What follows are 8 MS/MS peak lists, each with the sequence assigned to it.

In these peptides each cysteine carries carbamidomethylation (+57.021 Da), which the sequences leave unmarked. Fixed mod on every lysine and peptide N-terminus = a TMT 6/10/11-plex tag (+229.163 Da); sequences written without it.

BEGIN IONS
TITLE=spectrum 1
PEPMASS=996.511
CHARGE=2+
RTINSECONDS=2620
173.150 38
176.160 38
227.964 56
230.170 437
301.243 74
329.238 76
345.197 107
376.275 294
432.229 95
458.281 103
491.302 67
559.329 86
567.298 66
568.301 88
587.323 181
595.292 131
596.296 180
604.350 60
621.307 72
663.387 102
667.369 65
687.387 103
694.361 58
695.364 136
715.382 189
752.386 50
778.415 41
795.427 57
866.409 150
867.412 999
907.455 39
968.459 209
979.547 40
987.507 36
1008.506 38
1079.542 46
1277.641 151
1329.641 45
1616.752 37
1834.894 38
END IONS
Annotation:
376.275 → y1 +K
491.302 → y2 +D
663.387 → y4 +AT
778.415 → y5 +D
907.455 → y6 +E
1008.506 → y7 +T
1079.542 → y8 +A
1277.641 → y10 +PT
329.238 → b1 +V
458.281 → b2 +E
587.323 → b3 +E
715.382 → b4 +Q
1329.641 → b10
1616.752 → b13 +ATD
301.243 → a1
559.329 → a3
687.387 → a4
987.507 → p-18^2+
230.170 → cleaved tag
Matches:
  VEEQPTATEDATDK, probability 99%
PTMs: only the fixed ones; Molecular formula: C78[13C]8H140N18[15N]2O33; Bond coverage: 11 of 13

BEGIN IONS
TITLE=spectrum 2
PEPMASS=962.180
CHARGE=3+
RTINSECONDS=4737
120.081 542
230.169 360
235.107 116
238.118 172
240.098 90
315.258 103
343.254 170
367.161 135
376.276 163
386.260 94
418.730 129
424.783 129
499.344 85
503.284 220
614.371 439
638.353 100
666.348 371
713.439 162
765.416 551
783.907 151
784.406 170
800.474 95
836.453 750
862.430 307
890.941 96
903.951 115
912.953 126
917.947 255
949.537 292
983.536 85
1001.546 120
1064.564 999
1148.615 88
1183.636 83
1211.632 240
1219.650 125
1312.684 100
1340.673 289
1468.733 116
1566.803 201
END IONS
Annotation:
376.276 → y1 +K
424.783 → y3^2+ +KD
1566.803 → y9
783.907 → y9^2+
386.260 → b2 +GV
499.344 → b3 +L
614.371 → b4 +D
713.439 → b5 +V
800.474 → b6 +S
1001.546 → b8 +NS
1148.615 → b9 +F
1219.650 → b10 +A
983.536 → b8-18
120.081 → imm(F)
230.169 → cleaved tag
784.406 → y9^2+ 13C
Matches:
  GVLDVSNSFAVPFDEDDKDK, probability 99%
PTMs: only the fixed ones; Molecular formula: C120[13C]12H205N26[15N]3O42; Bond coverage: 11 of 19

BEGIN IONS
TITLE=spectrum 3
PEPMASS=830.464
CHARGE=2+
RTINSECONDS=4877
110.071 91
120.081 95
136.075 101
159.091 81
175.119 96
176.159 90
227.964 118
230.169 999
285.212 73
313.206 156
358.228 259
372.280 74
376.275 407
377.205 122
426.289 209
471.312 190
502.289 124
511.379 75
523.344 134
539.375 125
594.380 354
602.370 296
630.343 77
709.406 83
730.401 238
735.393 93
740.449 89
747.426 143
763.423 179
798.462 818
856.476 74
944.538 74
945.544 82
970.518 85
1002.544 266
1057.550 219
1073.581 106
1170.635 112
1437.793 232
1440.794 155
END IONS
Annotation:
376.275 → y1 +K
523.344 → y2 +F
594.380 → y3 +A
709.406 → y4 +D
856.476 → y5 +F
970.518 → y6 +N
1057.550 → y7 +S
1170.635 → y8 +L
377.205 → b1 +M[Oxidation]
426.289 → b2-64
539.375 → b3-64
740.449 → b5-64
1002.544 → b7-64
1073.581 → b8-64
798.462 → p-64^2+
120.081 → imm(F)
230.169 → cleaved tag
Matches:
  M[Oxidation]LLSNFDAFK, probability 99%
PTMs: oxidation on M1; Molecular formula: C71[13C]8H124N14[15N]2O20S; Bond coverage: 9 of 9

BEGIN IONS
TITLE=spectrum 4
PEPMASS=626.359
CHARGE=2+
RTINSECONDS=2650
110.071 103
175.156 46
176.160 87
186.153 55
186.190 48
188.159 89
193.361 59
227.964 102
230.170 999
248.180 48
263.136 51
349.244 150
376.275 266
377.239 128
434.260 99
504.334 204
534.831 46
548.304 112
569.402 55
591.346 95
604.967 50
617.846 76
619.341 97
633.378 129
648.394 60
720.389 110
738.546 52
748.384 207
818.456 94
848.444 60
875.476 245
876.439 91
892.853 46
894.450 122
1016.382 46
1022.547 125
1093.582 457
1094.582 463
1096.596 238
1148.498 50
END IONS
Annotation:
376.275 → y1 +K
504.334 → y2 +Q
633.378 → y3 +E
818.456 → y5 +NA
875.476 → y6 +G
377.239 → b1 +F
434.260 → b2 +G
548.304 → b3 +N
619.341 → b4 +A
748.384 → b5 +E
876.439 → b6 +Q
349.244 → a1
591.346 → a4
720.389 → a5
848.444 → a6
617.846 → p-17^2+
230.170 → cleaved tag
Matches:
  FGNAEQK, probability 99%
PTMs: only the fixed ones; Molecular formula: C50[13C]8H92N12[15N]2O16; Bond coverage: 6 of 6

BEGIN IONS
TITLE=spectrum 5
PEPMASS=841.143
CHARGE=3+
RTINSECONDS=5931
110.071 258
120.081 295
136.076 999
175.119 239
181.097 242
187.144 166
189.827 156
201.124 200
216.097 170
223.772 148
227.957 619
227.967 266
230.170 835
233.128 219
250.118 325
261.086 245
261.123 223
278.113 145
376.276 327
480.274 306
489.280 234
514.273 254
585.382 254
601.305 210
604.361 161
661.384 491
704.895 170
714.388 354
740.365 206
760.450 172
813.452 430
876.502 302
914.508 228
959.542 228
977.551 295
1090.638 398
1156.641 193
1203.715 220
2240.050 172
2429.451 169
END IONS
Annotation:
175.119 → y1 +R
514.273 → y4 +PNQ
601.305 → y5 +S
714.388 → y6 +I
813.452 → y7 +V
914.508 → y8 +T
585.382 → b3 +LIE
876.502 → b5 +YQ
977.551 → b6 +T
1090.638 → b7 +L
1203.715 → b8 +L
959.542 → b6-18
136.076 → imm(Y)
230.170 → cleaved tag
Matches:
  LIEYQTLLYQITVISPNQR, probability 99%
PTMs: only the fixed ones; Molecular formula: C113[13C]4H190N27[15N]O33; Bond coverage: 11 of 18

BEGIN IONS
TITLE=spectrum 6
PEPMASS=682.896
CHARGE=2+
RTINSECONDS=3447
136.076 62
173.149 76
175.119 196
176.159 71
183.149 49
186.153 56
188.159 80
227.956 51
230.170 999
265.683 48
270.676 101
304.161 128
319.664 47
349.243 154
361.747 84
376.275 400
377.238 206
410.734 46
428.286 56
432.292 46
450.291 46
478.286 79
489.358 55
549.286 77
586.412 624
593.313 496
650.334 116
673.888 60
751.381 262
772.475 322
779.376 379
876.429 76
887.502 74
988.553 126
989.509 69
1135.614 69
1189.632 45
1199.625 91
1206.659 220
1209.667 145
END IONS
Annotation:
376.275 → y1 +K
489.358 → y2 +L
586.412 → y3 +P
772.475 → y5 +GE
887.502 → y6 +D
988.553 → y7 +T
377.238 → b1 +F
478.286 → b2 +T
593.313 → b3 +D
650.334 → b4 +G
779.376 → b5 +E
876.429 → b6 +P
989.509 → b7 +L
349.243 → a1
450.291 → a2
751.381 → a5
673.888 → p-18^2+
230.170 → cleaved tag
Matches:
  FTDGEPLK, probability 99%
PTMs: only the fixed ones; Molecular formula: C57[13C]8H103N11[15N]2O18; Bond coverage: 7 of 7

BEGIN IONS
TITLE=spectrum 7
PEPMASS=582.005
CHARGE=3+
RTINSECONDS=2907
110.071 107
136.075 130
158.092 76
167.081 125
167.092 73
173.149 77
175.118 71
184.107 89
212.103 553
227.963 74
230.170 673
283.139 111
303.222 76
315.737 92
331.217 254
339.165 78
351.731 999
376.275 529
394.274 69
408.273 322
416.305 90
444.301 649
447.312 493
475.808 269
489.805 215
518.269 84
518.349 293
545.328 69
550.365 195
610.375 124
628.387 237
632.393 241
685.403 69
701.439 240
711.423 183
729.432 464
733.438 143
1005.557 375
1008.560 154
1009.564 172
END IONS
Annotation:
376.275 → y1 +K
447.312 → y2 +A
518.349 → y3 +A
632.393 → y4 +N
733.438 → y5 +T
331.217 → b1 +T
444.301 → b2 +L
628.387 → b4 +PS
729.432 → b5 +T
610.375 → b4-18
711.423 → b5-18
303.222 → a1
416.305 → a2
701.439 → a5
184.107 → int(PN-28)
212.103 → int(PN)
283.139 → int(PNA)
230.170 → cleaved tag
Matches:
  TLPSTPNATNAAK, probability 99%
PTMs: only the fixed ones; Molecular formula: C70[13C]8H132N18[15N]2O24; Bond coverage: 9 of 12

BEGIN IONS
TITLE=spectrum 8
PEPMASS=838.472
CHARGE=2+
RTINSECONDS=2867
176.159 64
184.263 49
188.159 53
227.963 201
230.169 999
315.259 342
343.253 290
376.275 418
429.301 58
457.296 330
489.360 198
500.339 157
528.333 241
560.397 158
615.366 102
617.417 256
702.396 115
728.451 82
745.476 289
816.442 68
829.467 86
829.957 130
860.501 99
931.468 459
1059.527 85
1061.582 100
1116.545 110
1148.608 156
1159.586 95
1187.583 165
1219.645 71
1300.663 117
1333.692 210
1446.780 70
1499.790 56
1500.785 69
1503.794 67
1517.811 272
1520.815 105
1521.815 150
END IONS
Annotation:
376.275 → y1 +K
489.360 → y2 +L
560.397 → y3 +A
617.417 → y4 +G
745.476 → y5 +Q
860.501 → y6 +D
1061.582 → y8 +SN
1148.608 → y9 +S
1219.645 → y10 +A
1333.692 → y11 +N
343.253 → b1 +I
457.296 → b2 +N
528.333 → b3 +A
615.366 → b4 +S
702.396 → b5 +S
816.442 → b6 +N
931.468 → b7 +D
1059.527 → b8 +Q
1116.545 → b9 +G
1187.583 → b10 +A
1300.663 → b11 +L
728.451 → y5-17
315.259 → a1
429.301 → a2
500.339 → a3
1159.586 → a10
829.467 → p-18^2+
829.957 → p-17^2+
230.169 → cleaved tag
Matches:
  INASSNDQGALK, probability 99%
PTMs: only the fixed ones; Molecular formula: C65[13C]8H124N18[15N]2O24; Bond coverage: 11 of 11

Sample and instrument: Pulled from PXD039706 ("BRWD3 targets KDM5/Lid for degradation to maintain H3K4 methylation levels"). The origin of the sample is Drosophila melanogaster. Recorded for this sample: material: embryos; time: 18-24 h after egg laying; extract: anti-HA immunoprecipitation; mixed conditions: BRWD3-HA IP and Oregon-R control IP, 3 replicates each. Digestion: trypsin. Fragmentation by HCD; spectra measured on Orbitrap Fusion.